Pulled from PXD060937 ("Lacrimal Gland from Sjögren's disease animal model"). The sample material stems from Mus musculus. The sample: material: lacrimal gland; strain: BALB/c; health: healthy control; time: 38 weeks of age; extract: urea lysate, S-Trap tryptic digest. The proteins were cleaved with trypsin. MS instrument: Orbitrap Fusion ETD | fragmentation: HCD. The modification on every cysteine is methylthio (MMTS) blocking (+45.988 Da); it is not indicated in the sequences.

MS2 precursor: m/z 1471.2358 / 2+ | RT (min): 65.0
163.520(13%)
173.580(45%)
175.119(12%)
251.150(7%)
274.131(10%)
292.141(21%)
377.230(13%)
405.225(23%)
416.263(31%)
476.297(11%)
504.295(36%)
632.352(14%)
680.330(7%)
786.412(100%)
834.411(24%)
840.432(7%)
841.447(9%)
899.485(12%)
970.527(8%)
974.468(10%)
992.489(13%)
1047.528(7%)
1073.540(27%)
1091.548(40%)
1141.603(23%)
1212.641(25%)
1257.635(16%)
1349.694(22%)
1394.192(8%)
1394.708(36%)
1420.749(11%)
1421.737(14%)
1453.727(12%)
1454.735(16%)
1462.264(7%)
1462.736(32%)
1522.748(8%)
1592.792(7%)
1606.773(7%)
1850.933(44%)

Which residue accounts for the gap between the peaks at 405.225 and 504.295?
The spacing of 99.070 matches valine (V), whose residue mass is 99.068.

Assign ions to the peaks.
786.41 = y7, 1850.93 = y17, 1091.55 = b11, 504.30 = b5, 1462.74 = precursor-NH3^2, 416.26 = y3, 1073.54 = b11-H2O, 1212.64 = y12, 834.41 = b8, 1141.60 = y11, 405.23 = b4, 1349.69 = y13, 292.14 = b3, 632.35 = b6, 992.49 = b10, 377.23 = a4, 175.12 = y1, 476.30 = a5, 974.47 = b10-H2O, 274.13 = b3-H2O, 970.53 = y9, 1394.19 = y26^2, 251.15 = int. HL, 1592.79 = b15

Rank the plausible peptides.
  GPHLVQSDGTVPFWAHAGNAIPSADQIR (99%)